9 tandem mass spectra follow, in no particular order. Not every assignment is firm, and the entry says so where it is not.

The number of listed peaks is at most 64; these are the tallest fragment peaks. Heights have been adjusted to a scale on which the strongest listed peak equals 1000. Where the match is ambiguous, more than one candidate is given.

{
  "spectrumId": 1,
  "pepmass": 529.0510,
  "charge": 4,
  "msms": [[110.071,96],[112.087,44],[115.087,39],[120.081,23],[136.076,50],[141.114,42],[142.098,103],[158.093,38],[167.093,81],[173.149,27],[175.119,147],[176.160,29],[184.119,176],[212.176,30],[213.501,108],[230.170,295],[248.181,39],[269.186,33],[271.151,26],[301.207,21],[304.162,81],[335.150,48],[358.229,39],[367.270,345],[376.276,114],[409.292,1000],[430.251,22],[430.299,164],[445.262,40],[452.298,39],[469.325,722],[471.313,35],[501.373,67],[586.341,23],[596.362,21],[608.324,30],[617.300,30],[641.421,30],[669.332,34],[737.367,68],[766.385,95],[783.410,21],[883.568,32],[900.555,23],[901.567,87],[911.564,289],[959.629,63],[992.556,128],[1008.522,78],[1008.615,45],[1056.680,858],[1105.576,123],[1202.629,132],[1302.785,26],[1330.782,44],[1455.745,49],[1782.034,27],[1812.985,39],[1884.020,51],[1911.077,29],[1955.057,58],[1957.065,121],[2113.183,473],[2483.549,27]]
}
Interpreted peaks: y1 +R at 175.119, y2 +E at 304.162, y6 at 783.410, y8 +PQ at 1008.522, y9 +P at 1105.576, y10 +P at 1202.629, y17 at 1812.985, b1 +(+229.16)-A at 301.207, b2 +G at 358.229, b3 +L at 471.313, b5 +GL at 641.421, b8 +GGR at 911.564, b9 +P at 1008.615, b12 +PPQ at 1330.782, y1-NH3 at 158.093, y5-NH3 at 669.332, y6-NH3 at 766.385, y13-NH3 at 1455.745, a8 at 883.568, a12 at 1302.785, precursor at 2113.183, R-NH3 immonium at 112.087, tag ion at 230.170
Suggested sequence: (+229.16)-AGLGLGGRPPPQPPREER (99%)

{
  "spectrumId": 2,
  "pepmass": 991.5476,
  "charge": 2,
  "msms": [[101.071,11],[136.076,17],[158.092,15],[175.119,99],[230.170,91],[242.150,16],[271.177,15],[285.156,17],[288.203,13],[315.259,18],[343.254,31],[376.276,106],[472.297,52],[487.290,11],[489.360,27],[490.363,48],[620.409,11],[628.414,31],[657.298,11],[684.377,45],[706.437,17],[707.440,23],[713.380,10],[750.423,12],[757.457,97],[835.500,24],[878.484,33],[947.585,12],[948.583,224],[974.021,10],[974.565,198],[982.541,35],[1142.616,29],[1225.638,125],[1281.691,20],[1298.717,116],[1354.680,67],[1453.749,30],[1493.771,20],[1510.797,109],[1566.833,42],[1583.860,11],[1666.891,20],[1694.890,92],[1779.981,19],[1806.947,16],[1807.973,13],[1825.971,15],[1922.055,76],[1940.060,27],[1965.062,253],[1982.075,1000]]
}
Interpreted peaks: y1 +R at 175.119, y2 +L at 288.203, y5 +VLQ at 628.414, y6 +E at 757.457, y10 at 1142.616, y11 +R at 1298.717, y13 +PD at 1510.797, b1 +(+229.16)-I at 343.254, b2 +E at 472.297, b4 +PD at 684.377, b9 at 1225.638, b10 +E at 1354.680, b11 +V at 1453.749, b12 +L at 1566.833, b13 +Q at 1694.890, b14 +L at 1807.973, y1-NH3 at 158.092, y2-NH3 at 271.177, y11-NH3 at 1281.691, y13-NH3 at 1493.771, a1 at 315.259, a13 at 1666.891, a14 at 1779.981, precursor-H2O++ at 982.541, precursor at 1982.075, Q immonium at 101.071, tag ion at 230.170
Suggested sequence: (+229.16)-IEPDRAQADEVLQLR (99%)

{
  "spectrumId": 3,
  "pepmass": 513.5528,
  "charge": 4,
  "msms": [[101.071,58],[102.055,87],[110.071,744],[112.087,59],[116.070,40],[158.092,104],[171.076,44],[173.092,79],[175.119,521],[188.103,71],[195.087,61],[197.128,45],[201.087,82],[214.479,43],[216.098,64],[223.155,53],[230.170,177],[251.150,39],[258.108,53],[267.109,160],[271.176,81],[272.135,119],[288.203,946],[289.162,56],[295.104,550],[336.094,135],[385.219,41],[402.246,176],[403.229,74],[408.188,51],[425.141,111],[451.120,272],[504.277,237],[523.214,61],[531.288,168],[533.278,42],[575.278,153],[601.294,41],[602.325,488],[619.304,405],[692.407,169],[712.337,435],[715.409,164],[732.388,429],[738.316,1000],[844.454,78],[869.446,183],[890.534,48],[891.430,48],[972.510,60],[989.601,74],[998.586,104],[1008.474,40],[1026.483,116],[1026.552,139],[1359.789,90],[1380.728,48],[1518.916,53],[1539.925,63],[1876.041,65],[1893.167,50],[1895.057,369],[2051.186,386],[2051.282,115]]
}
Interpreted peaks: y1 +R at 175.119, y3 +C(+57.02)K(+229.16) at 692.407, y9 at 1518.916, b3 +(+229.16)-TSD at 533.278, b4 +K(+229.16) at 890.534, b5 +V at 989.601, b9 at 1359.789, y1-NH3 at 158.092, precursor at 2051.186, R-NH3 immonium at 112.087, tag ion at 230.170
Suggested sequence: (+229.16)-TSDK(+229.16)VIAADC(+57.02)K(+229.16)R (90%)

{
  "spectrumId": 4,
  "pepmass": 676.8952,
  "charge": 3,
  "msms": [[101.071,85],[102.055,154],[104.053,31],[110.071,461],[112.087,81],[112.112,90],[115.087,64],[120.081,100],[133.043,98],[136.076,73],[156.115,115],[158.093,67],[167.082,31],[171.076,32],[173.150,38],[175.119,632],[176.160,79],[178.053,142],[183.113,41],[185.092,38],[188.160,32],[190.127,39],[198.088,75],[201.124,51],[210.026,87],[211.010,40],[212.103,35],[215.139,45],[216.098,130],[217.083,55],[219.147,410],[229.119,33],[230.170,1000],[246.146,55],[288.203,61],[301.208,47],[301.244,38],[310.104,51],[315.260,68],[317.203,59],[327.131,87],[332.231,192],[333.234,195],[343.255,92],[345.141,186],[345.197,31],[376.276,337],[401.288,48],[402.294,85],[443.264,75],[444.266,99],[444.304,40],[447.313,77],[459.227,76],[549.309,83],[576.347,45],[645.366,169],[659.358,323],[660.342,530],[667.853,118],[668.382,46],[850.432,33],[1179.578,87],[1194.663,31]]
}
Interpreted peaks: no assignments
Suggested sequence: no peptide assigned

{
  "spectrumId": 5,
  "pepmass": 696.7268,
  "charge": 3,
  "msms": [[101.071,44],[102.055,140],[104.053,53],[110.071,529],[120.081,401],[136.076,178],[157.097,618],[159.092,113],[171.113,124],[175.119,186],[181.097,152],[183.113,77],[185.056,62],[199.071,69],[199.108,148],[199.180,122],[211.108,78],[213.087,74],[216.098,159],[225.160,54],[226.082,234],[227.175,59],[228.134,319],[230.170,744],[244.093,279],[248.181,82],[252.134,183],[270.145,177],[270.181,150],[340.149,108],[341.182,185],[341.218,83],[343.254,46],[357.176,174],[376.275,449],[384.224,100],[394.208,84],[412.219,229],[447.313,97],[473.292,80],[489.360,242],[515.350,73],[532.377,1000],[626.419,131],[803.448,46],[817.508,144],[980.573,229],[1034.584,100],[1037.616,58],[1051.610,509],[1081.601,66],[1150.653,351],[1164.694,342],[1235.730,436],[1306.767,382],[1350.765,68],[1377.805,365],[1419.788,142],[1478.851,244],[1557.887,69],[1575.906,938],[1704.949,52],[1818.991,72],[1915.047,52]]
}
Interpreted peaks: no assignments
Suggested sequence: no peptide assigned

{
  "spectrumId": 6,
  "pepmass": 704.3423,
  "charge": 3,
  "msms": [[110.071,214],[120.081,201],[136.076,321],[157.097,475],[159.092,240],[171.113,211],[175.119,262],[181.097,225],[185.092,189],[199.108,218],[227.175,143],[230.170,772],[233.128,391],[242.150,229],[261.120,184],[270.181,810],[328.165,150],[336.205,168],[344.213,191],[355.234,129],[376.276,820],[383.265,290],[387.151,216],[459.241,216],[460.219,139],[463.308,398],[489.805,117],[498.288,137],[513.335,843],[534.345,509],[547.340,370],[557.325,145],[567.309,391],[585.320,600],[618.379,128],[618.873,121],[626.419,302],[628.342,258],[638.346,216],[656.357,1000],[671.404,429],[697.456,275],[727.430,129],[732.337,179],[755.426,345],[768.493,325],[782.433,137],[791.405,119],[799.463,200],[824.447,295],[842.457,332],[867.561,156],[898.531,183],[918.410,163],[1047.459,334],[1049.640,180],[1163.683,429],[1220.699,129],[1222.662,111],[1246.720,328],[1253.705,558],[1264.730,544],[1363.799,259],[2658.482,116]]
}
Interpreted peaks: no assignments
Suggested sequence: no peptide assigned

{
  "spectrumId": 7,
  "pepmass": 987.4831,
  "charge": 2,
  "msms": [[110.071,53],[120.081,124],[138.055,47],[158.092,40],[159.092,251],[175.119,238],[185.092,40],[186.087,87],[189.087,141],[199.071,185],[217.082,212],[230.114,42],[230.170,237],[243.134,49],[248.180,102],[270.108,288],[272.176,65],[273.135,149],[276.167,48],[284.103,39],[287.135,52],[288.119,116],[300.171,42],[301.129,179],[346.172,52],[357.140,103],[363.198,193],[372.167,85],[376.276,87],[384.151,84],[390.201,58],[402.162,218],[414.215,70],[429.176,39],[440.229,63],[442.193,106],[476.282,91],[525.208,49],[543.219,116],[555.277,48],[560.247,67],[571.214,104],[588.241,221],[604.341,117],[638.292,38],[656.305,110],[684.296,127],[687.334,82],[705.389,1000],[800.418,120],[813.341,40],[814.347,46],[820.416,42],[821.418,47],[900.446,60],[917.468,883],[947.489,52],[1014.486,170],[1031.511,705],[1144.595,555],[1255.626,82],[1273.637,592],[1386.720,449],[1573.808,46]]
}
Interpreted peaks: no assignments
Suggested sequence: no confident match

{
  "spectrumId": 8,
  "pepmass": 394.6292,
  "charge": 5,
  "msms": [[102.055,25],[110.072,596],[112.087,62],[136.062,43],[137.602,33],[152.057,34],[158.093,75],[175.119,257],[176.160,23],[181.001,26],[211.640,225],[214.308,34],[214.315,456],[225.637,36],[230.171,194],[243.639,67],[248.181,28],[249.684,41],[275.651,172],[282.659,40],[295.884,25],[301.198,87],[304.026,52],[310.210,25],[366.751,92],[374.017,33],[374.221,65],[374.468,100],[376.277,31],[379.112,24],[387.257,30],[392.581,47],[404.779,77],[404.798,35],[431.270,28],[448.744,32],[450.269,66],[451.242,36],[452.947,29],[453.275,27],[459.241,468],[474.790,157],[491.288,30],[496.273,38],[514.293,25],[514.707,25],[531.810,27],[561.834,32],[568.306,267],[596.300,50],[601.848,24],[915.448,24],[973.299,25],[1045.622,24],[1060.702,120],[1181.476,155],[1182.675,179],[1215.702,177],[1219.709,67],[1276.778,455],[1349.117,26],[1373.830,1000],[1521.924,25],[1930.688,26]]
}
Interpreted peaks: y1 +R at 175.119, y5 at 1060.702, y6+++ +D at 392.581, y7 +T at 1276.778, y8 +P at 1373.830, b2 +(+229.16)-ND at 459.241, b3 +H at 596.300, y1-NH3 at 158.093, a3 at 568.306, H immonium at 110.072, R-NH3 immonium at 112.087, tag ion at 230.171
Suggested sequence: (+229.16)-NDHPTDK(+229.16)K(+229.16)GNR (95%)

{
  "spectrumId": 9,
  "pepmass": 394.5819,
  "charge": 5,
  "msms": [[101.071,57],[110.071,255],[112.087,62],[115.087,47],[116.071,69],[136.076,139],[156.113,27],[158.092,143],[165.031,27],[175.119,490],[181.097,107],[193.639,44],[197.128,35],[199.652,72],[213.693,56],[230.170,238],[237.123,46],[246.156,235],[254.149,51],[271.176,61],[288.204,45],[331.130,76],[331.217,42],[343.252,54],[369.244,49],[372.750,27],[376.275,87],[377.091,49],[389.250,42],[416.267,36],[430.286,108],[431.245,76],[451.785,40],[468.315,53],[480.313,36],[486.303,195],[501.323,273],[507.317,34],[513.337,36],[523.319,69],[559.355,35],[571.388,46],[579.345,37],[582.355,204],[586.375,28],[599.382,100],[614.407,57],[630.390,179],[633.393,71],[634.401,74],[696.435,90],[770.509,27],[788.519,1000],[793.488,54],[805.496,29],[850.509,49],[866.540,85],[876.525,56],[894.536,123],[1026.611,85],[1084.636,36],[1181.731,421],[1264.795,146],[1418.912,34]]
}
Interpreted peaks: no assignments
Suggested sequence: unassigned

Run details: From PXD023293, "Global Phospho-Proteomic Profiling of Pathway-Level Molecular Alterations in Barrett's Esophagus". Biological source: Homo sapiens. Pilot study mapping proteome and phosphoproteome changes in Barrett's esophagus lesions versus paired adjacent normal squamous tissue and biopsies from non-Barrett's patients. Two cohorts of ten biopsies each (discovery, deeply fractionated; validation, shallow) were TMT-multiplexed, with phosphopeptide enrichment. Enzymatic digestion was performed using trypsin. Measured on Q Exactive HF-X. Fragments with a clear isotope pattern were recalculated as singly charged ions.